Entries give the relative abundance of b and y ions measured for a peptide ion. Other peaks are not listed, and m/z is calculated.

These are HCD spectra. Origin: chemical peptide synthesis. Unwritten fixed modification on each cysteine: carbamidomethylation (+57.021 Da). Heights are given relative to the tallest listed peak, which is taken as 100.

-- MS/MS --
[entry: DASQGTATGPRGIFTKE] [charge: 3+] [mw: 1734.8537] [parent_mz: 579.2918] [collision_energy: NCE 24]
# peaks
148.060 [5] y1
187.071 [24] b2
274.103 [10] b3
276.155 [2] y2
377.203 [2] y3
402.162 [3] b4
459.183 [2] b5
502.780 [5] y9++
524.271 [2] y4
553.304 [7] y10++
588.822 [10] y11++
639.346 [13] y12++
667.857 [100] y13++
731.886 [27] y14++
775.402 [43] y15++

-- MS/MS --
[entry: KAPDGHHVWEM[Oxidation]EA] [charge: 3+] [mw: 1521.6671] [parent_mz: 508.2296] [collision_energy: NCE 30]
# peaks
200.139 [20] b2
219.098 [11] y2
366.133 [8] y3
372.183 [17] b7++
412.219 [14] b4
421.717 [25] b8++
495.176 [1] y4
514.757 [34] b9++
579.278 [100] b10++
606.299 [11] b6
652.796 [78] b11++
662.275 [3] y11++
717.317 [33] b12++
743.358 [6] b7
842.427 [14] b8
1028.506 [3] b9
1157.549 [1] b10

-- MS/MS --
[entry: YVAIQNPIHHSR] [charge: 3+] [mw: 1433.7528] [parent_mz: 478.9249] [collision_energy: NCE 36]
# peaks
175.119 [14] y1
262.151 [18] y2
263.139 [23] b2
268.638 [12] y4++
325.180 [4] y5++
334.176 [7] b3
373.706 [18] y6++
399.210 [36] y3
430.728 [8] y7++
494.757 [3] y8++
536.269 [53] y4
551.299 [4] y9++
586.818 [7] y10++
587.312 [3] b10++
649.353 [14] y5
746.406 [100] y6
860.449 [49] y7
988.507 [25] y8

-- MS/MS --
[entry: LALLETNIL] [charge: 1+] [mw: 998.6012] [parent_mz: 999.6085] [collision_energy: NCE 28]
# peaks
185.128 [8] b2
245.186 [4] y2
298.213 [44] b3
411.297 [19] b4
460.277 [7] y4
540.339 [33] b5
589.319 [8] y5
641.387 [21] b6
702.403 [8] y6
755.430 [79] b7
815.487 [4] y7
868.514 [100] b8

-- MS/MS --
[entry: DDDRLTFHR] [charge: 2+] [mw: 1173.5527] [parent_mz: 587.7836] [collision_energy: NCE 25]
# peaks
175.119 [15] y1
415.243 [19] y6++
472.757 [100] y7++
502.189 [2] b4
530.270 [30] y8++
560.294 [2] y4
673.378 [3] y5
1000.448 [12] b8

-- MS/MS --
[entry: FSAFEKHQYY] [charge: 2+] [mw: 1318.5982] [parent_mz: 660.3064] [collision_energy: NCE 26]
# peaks
182.081 [36] y1
235.108 [45] b2
306.145 [18] b3
345.145 [73] y2
453.213 [9] b4
473.203 [9] y3
488.238 [91] b8++
507.738 [27] y7++
543.256 [73] y8++
569.769 [100] b9++
586.772 [91] y9++
610.262 [36] y4
738.357 [45] y5
847.410 [18] b7
867.400 [55] y6
975.468 [73] b8
1014.468 [64] y7
1085.505 [64] y8
1172.537 [27] y9

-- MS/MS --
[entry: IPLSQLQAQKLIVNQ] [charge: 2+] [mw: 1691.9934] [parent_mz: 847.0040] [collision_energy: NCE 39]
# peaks
147.076 [46] y1
211.144 [100] b2
261.119 [20] y2
324.228 [17] b3
411.260 [13] b4
521.306 [20] y9++
539.319 [52] b5
554.330 [24] b10++
610.872 [10] b11++
652.403 [20] b6
780.461 [21] b7
851.499 [19] b8
979.557 [24] b9
1107.652 [15] b10
1220.736 [7] b11

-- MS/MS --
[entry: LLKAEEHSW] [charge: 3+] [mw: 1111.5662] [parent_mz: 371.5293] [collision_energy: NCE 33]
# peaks
205.097 [42] y1
227.175 [4] b2
292.129 [34] y2
429.188 [30] y3
443.706 [34] y7++
500.248 [14] y8++
558.231 [18] y4
687.273 [12] y5
758.310 [100] y6
886.405 [19] y7

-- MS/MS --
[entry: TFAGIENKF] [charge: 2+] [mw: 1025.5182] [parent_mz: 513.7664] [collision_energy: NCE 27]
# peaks
166.086 [7] y1
249.123 [61] b2
294.181 [7] y2
320.160 [11] b3
325.679 [1] y5++
377.182 [6] b4
389.708 [3] y7++
408.224 [10] y3
463.243 [4] y8++
490.266 [2] b5
537.267 [14] y4
650.351 [6] y5
707.372 [37] y6
778.409 [100] y7
925.478 [4] y8

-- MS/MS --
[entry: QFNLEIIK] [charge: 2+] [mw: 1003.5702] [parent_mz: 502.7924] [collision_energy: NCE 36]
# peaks
147.113 [100] y1
260.197 [76] y2
276.134 [5] b2
373.281 [32] y3
390.177 [3] b3
502.324 [46] y4
615.408 [25] y5
632.304 [3] b5
729.451 [32] y6
876.519 [7] y7

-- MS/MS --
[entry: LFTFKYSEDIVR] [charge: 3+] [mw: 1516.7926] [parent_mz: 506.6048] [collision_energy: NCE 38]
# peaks
175.119 [23] y1
261.160 [6] b2
274.187 [7] y2
362.207 [1] b3
387.271 [24] y3
502.298 [18] y4
505.269 [13] y8++
578.803 [2] y9++
629.327 [3] y10++
631.341 [8] y5
702.862 [1] y11++
718.373 [54] y6
881.436 [100] y7
1009.531 [33] y8
1156.600 [7] y9

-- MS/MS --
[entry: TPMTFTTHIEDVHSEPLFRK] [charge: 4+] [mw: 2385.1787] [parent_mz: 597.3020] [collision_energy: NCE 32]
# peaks
147.113 [4] y1
199.108 [26] b2
303.214 [2] y2
330.148 [9] b3
330.713 [28] y5++
431.196 [6] b4
438.751 [5] y7++
450.282 [6] y3
459.213 [7] b8++
504.238 [2] b13+++
507.280 [23] y8++
533.249 [2] b14+++
536.283 [14] y13+++
556.814 [59] y9++
563.366 [6] y4
569.965 [5] y14+++
576.263 [5] b15+++
578.264 [9] b5
603.648 [9] y15+++
614.328 [6] y10++
637.790 [17] b11++
652.671 [16] y16+++
660.419 [100] y5
678.849 [23] y11++
686.353 [47] y17+++
695.331 [5] b18+++
730.033 [45] y18+++
735.391 [32] y12++
755.853 [6] b13++
762.384 [12] y19+++
789.462 [18] y6
803.920 [19] y13++
854.444 [11] y14++
876.494 [54] y7
904.968 [14] y15++
978.502 [11] y16++
1013.553 [8] y8
1029.026 [10] y17++
1356.691 [2] y11